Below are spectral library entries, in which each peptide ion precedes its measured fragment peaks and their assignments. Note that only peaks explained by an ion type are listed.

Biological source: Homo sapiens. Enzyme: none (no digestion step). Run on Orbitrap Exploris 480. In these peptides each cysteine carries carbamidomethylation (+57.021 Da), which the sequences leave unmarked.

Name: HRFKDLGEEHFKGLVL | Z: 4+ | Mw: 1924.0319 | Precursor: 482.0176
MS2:
m/z 110.072 intensiteit 39.6 = immonium H
m/z 132.102 intensiteit 100.0 = y1+
m/z 231.171 intensiteit 18.2 = y2+
m/z 342.684 intensiteit 14.2 = b5++
m/z 399.225 intensiteit 17.0 = b6++
m/z 417.209 intensiteit 11.9 = b10+++
m/z 492.258 intensiteit 24.7 = b8++
m/z 527.938 intensiteit 36.2 = b13+++
m/z 556.300 intensiteit 66.7 = y10-NH3++
m/z 556.782 intensiteit 24.0 = b9++
m/z 565.632 intensiteit 53.2 = b14+++
m/z 565.966 intensiteit 67.1 = b14+++ M+1
m/z 598.655 intensiteit 46.0 = b15+++
m/z 625.311 intensiteit 23.0 = b10++
m/z 684.364 intensiteit 15.1 = b5+
m/z 698.843 intensiteit 19.3 = b11++
m/z 762.893 intensiteit 18.4 = b12++
m/z 791.403 intensiteit 20.0 = b13++
m/z 847.948 intensiteit 16.6 = b14++
Conf.: 99%

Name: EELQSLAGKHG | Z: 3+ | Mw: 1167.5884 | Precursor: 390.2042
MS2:
m/z 101.071 intensiteit 23.8 = immonium Q
m/z 102.055 intensiteit 25.0 = a1+
m/z 110.072 intensiteit 25.4 = immonium H
m/z 129.066 intensiteit 11.8 = internal AG
m/z 173.129 intensiteit 44.9 = internal SL-CO
m/z 186.124 intensiteit 10.1 = internal GK
m/z 201.124 intensiteit 14.8 = internal SL
m/z 213.101 intensiteit 61.1 = y2+
m/z 231.098 intensiteit 19.7 = a2+
m/z 235.130 intensiteit 19.9 = y5++
m/z 241.082 intensiteit 38.3 = b2-H2O+
m/z 242.150 intensiteit 34.0 = internal LQ
m/z 259.092 intensiteit 10.6 = b2+
m/z 291.673 intensiteit 11.4 = y6++
m/z 304.176 intensiteit 22.7 = y9+++
m/z 311.171 intensiteit 7.5 = internal LQS-H2O
m/z 329.182 intensiteit 10.3 = internal LQS
m/z 335.188 intensiteit 55.9 = y7++
m/z 354.168 intensiteit 13.8 = b3-H2O+
m/z 394.221 intensiteit 8.3 = internal AGKH
m/z 398.216 intensiteit 40.9 = y4+
m/z 399.217 intensiteit 47.4 = y8++
m/z 455.760 intensiteit 51.9 = y9++
m/z 469.253 intensiteit 100.0 = y5+
m/z 511.275 intensiteit 8.7 = y10-H2O++
m/z 569.255 intensiteit 9.9 = b5-H2O+
m/z 582.339 intensiteit 21.5 = y6+
m/z 669.370 intensiteit 64.0 = y7+
m/z 780.406 intensiteit 13.6 = y8-NH3+
Conf.: 99%